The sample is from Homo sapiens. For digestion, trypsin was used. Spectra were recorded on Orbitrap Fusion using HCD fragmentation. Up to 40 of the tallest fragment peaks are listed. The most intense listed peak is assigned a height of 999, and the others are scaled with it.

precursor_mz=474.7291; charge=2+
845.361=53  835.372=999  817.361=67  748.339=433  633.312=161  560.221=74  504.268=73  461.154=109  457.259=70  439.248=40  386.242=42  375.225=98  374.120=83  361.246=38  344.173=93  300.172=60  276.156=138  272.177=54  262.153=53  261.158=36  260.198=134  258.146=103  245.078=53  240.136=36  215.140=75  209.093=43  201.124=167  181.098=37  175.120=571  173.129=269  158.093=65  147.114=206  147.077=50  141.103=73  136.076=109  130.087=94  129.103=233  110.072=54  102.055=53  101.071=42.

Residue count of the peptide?
Residue count: 8.

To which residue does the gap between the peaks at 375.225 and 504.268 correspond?
The residue matching the gap of 129.043 is glutamate (E), residue mass 129.043.

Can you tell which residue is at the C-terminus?
Lysine, symbol K.

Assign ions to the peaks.
147.114 y1 +K | 260.198 y2 +I | 375.225 y3 +D | 504.268 y4 +E | 633.312 y5 +E | 129.103 y1-H2O | 130.087 y1-NH3 | 201.124 a2 | 102.055 imm E

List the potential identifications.
DISEEDIK
Confidence: 85%
Lower-ranked matches: IDSEEDIK 10%

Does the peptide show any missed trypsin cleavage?
There are none.

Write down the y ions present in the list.
y1, y2, y3, y4 and y5.

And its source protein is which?
Peroxisomal ATPase PEX1 (PEX1, O43933), residues 456 to 463.